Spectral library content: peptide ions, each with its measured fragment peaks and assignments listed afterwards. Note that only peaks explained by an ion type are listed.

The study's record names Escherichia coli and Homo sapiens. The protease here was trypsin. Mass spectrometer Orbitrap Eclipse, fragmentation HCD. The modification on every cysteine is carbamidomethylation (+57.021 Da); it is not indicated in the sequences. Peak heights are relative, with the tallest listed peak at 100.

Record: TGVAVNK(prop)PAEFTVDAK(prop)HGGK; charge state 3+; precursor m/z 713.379
120.081	14	imm. F
129.102	17	y1-H2O
159.076	24	b2
169.097	9	internal-PA
258.145	51	b3
261.156	13	y3
298.140	16	internal-PAE
299.171	46	internal-NK(prop)
329.182	38	b4
398.214	24	y4
398.240	18	internal-VNK(prop)
428.250	10	b5
469.276	18	internal-AVNK(prop)
582.335	11	y5
653.372	20	y6
706.862	56	y13++
726.413	10	b7
768.400	35	y7
798.922	22	y14++
799.423	25	y14++ 13C
855.944	17	y15++
856.445	21	y15++ 13C
867.467	22	y8
940.996	11	y17++
968.513	27	y9
1115.581	25	y10
1244.624	14	y11
1315.662	12	y12
1412.713	100	y13
Conf.: 90%